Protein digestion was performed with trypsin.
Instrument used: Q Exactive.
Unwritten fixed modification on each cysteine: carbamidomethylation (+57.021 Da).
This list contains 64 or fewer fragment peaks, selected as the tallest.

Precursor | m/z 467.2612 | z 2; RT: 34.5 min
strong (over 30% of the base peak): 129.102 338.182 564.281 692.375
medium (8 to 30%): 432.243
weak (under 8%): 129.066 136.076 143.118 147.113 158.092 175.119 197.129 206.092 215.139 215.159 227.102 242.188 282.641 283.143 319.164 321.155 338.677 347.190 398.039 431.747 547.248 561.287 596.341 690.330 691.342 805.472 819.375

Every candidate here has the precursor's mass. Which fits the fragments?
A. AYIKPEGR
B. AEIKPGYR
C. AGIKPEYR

C, i.e. AGIKPEYR.

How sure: 99%
What each peak is: 564.281 (y4); 338.182 (y2); 692.375 (y5); 175.119 (y1); 547.248 (y4-NH3); 321.155 (y2-NH3); 227.102 (int(PE)); 242.188 (int(IK)); 805.472 (y6); 596.341 (b6); 129.066 (b2); 136.076 (immonium Y); 158.092 (y1-NH3); 431.747 (y7++); 282.641 (y4++)